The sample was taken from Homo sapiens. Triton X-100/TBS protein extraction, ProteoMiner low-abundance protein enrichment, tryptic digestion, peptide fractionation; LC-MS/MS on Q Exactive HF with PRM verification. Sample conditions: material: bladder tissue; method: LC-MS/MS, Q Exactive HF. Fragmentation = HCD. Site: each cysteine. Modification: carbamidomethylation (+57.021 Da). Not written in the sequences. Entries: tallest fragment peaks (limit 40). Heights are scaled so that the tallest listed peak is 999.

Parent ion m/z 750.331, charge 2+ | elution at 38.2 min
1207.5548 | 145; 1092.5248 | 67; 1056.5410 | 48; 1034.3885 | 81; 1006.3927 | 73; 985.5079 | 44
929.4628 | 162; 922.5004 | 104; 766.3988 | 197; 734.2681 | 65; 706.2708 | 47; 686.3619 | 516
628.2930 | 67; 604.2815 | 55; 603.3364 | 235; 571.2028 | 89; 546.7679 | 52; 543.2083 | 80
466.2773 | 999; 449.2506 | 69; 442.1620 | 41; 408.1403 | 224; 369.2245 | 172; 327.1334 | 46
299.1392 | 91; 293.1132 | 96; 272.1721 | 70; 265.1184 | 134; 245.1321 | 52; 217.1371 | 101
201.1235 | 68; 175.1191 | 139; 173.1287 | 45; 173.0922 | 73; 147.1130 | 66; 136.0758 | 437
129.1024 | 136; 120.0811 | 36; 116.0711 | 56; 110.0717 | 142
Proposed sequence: YEDYYYHPPPR
Est. probability: 0.99
Molecular formula: C72H90N16O20; Calculated monoisotopic mass: 1498.6517 Da; Intensity explained: 74%; From protein: Heterogeneous nuclear ribonucleoprotein R (HNRNPR, O43390); Residues: 431-441; Order not fixed by the main ion series: Y1-E2
Fragment ions:
immonium H 110.0717
immonium Y 136.0758
y1 175.1191
a2 265.1184
y2 272.1721
b2 293.1132
internal YY-CO 299.1392
internal YY 327.1334
y3 369.2245
b3 408.1403
internal DYY 442.1620
y4-NH3 449.2506
y4 466.2773
a4 543.2083
y8²⁺ 546.7679
b4 571.2028
y5 603.3364
y9²⁺ 604.2815
a5 706.2708
b5 734.2681
y6 766.3988
y7 929.4628
a7 1006.3927
b7 1034.3885
y8 1092.5248
y9 1207.5548